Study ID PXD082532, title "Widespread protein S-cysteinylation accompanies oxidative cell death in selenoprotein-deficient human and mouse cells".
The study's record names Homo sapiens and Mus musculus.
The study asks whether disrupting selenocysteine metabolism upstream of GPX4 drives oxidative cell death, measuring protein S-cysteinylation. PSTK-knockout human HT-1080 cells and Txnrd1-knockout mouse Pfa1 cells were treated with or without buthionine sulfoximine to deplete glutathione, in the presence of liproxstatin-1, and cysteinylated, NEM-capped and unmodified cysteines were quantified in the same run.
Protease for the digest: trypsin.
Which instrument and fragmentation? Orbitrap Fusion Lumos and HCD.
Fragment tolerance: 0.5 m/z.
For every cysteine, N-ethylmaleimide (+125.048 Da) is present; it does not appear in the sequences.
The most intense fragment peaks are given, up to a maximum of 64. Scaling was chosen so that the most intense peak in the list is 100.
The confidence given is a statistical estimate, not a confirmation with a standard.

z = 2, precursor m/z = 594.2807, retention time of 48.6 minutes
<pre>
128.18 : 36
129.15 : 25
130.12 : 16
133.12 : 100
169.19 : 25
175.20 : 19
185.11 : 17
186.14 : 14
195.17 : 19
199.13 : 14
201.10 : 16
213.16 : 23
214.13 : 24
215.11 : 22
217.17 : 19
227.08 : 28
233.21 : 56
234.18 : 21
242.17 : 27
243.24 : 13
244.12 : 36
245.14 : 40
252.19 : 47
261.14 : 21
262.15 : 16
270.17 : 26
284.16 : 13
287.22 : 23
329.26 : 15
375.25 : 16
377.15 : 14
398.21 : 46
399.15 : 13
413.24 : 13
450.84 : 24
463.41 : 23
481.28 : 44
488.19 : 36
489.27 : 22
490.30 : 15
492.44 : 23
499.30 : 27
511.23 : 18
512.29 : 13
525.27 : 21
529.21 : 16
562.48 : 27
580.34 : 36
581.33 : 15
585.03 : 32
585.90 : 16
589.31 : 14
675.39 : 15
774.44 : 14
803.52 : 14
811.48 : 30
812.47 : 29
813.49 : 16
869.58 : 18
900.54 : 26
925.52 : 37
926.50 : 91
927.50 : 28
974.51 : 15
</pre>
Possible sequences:
1) [Acetyl]-NLQTVNVDEN, very likely
Modifications: acetylation on the N-terminus
Elemental formula: C48H78N14O21
Bond coverage: 6 of 9
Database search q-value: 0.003
From protein: Large ribosomal subunit protein eL31 (RPL31, P62899)
Location: 116-125
Order taken from the database: N1-L2, V5-V7
Peak assignments: {"133.12": "y1", "926.50": "b8", "252.19": "b2-H2O", "398.21": "b3", "481.28": "b4-H2O", "245.14": "y2-NH3", "580.34": "b5-H2O", "244.12": "y2-H2O", "585.03": "precursor-H2O^2", "811.48": "b7", "927.50": "b8 isotope", "499.30": "b4", "242.17": "a2", "270.17": "b2", "262.15": "y2", "377.15": "y3", "399.15": "b3 isotope"}